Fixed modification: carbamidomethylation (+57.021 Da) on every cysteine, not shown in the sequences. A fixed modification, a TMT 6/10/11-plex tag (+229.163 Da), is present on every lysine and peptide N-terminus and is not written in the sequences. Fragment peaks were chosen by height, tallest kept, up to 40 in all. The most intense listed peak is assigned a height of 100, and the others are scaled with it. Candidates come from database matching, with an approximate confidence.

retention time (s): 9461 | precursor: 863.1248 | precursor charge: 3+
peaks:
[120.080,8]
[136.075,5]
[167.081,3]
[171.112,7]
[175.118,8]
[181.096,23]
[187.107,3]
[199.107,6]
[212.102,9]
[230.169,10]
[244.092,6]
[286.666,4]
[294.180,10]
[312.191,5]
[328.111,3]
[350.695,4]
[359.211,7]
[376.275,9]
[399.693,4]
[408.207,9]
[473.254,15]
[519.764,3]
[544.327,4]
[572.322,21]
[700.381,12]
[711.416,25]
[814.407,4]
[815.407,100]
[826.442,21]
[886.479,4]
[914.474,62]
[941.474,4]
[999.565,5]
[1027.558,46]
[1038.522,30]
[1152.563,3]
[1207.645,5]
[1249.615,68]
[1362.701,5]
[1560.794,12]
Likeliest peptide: ENVQDVLPTLPNPDDYFLLR
ID confidence: 0.99
Close rivals: none close
Modified residues: only the fixed ones
Monoisotopic mass: 2586.3533 Da
Matched intensity: 93%
Cleavages seen: 15 of 19
Precursor neutral mass: 2586.353 Da
Order not fixed by the main ion series: P8-T9, Y16-L19
Labelled peaks: 120.080: F immonium, 136.075: Y immonium, 171.112: int(PT-CO), 175.118: y1, 181.096: int(PT-H2O), 199.107: int(PT), 212.102: int(PN), 230.169: whole tag, 244.092: int(QD), 294.180: int(LPT-H2O), 312.191: int(LPT), 328.111: int(PDD), 359.211: b1, 473.254: b2, 519.764: y8²⁺, 544.327: a3, 572.322: b3, 700.381: b4, 711.416: y5, 815.407: b5, 826.442: y6, 886.479: a6, 914.474: b6, 941.474: y7, 999.565: a7, 1027.558: b7, 1038.522: y8, 1152.563: y9, 1207.645: b9-H2O, 1249.615: y10, 1362.701: y11, 1560.794: y13

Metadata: This sample is of Felis catus origin. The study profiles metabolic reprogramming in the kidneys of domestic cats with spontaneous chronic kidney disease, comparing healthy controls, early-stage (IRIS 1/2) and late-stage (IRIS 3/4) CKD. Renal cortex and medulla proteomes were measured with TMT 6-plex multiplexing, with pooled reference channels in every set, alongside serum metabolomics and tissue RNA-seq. The sample: material: kidney cortex. enzyme=trypsin. Mass spectrometer used: Orbitrap Fusion Lumos.